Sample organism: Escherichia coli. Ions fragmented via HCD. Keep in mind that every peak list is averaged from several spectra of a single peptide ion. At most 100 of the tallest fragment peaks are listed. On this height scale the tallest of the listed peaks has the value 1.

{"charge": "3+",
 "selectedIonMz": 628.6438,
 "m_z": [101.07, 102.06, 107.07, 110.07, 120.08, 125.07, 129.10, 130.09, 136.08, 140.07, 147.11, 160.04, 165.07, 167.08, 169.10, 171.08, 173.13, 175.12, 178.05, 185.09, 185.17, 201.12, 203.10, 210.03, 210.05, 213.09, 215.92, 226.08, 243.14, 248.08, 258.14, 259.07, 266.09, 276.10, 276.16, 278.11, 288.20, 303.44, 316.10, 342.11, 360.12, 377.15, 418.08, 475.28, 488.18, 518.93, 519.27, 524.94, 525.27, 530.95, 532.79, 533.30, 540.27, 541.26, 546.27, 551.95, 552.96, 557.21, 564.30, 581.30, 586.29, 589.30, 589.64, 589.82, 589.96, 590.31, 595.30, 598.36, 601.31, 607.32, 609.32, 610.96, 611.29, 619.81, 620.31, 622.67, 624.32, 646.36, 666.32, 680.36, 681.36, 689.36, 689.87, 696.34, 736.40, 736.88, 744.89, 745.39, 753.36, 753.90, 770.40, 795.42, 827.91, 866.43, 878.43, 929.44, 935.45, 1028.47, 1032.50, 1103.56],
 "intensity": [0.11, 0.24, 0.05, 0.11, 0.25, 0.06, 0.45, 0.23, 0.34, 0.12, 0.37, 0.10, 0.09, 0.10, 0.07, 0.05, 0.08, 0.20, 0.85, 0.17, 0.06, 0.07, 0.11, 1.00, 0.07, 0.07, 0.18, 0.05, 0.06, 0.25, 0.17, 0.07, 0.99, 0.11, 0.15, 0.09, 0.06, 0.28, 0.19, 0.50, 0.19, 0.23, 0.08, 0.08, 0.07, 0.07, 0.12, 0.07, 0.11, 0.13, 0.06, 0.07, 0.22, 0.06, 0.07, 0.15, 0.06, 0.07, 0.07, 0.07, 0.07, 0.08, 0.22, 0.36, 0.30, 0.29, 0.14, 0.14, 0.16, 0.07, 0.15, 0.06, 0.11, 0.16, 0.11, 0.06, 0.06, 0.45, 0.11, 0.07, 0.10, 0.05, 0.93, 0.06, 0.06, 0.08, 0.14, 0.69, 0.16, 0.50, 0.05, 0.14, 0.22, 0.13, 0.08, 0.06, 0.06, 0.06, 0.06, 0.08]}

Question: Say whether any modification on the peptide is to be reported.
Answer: Yes. Modification(s): oxidation on M3.

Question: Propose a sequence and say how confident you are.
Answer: ETM[Oxidation]QSLNDRLAGYLEK, 99%

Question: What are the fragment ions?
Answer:
ion	m/z
imm. Q	101.07
a(1)	102.06
y(1)-H2O	129.10
y(1)-NH3	130.09
imm. Y	136.08
y(1)	147.11
a(2)	203.10
b(2)-H2O	213.09
y(2)-H2O	258.14
y(2)	276.16
b(3)-H2O	360.12
int(TM[Oxidation]Q)	377.15
y(8)++	475.28
b(4)-H2O	488.18
y(9)++	532.79
y(9)++ M+1	533.30
y(14)+++	551.95
y(10)-NH3++	581.30
y(10)++	589.82
y(10)++ M+1	590.31
precursor-CH4SO+++	607.32
y(5)	609.32
y(11)++	646.36
y(6)	680.36
y(12)-NH3++	681.36
y(12)++	689.87
y(13)-H2O++	744.89
y(13)-NH3++	745.39
y(13)++	753.90